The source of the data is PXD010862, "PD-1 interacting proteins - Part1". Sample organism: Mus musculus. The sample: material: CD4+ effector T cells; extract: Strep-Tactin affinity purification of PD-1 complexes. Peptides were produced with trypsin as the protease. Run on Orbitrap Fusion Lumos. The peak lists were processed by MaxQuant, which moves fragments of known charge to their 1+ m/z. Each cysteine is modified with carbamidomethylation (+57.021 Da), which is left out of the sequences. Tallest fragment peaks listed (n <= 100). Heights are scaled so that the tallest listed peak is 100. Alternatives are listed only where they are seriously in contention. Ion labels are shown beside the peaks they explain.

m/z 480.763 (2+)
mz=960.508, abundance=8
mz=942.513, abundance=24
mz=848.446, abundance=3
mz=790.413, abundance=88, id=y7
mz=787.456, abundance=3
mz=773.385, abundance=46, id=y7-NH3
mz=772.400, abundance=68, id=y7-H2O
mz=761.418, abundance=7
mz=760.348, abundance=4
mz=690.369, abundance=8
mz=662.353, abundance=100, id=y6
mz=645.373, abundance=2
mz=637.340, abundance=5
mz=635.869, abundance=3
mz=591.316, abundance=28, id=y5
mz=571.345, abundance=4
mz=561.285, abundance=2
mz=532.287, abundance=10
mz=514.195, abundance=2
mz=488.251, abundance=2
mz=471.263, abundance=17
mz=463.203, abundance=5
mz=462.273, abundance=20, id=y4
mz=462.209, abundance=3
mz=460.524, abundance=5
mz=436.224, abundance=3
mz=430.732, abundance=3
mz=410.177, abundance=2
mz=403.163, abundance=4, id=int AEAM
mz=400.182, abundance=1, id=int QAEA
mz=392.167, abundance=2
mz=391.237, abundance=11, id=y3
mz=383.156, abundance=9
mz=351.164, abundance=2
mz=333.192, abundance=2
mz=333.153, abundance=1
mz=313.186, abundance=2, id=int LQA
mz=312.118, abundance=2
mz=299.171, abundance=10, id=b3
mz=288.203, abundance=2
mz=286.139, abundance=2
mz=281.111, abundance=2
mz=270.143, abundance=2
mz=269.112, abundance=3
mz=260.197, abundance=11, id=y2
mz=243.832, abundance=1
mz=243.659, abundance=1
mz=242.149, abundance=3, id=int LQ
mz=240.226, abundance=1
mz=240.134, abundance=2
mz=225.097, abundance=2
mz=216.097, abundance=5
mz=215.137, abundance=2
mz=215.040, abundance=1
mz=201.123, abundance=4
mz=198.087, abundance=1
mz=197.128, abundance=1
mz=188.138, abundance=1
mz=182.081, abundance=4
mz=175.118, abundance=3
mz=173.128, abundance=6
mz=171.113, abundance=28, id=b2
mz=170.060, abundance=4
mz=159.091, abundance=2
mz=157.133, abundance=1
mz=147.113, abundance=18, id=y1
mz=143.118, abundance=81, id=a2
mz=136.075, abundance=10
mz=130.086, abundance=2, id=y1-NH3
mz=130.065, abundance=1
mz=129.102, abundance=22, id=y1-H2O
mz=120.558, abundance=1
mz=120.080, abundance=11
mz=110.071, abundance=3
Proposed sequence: GLQAEAMLK
Chance of being right: 99%
Modified residues: none; Chemical formula: C41H73N11O13S; Share of listed intensity explained: 71%; Backbone bonds with an ion: 7 of 8; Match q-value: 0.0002; Protein: Guanylate-binding protein 2 (Gbp2, Q9Z0E6); Position in protein: 452-460; Protein's organism: Mus musculus; Precursor neutral mass: 959.511 Da; Stretches of unproven order: G1-L2